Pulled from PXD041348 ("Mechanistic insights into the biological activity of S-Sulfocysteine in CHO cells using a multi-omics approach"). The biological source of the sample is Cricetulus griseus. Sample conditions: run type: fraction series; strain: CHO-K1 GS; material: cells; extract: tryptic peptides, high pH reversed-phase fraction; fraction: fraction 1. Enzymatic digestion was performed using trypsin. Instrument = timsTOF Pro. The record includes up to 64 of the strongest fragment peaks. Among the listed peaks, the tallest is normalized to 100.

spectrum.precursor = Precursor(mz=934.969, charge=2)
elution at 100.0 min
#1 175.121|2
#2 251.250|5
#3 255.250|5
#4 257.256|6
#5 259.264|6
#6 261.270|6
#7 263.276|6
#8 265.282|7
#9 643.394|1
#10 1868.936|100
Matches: {"[+304.2071]-SMSDVSAEDIQNLR": "60%", "other": "40%"}
Neutral mass: 1867.923 Da
Peaks accounted for:
y1 175.121
y5 643.394
prec 1868.936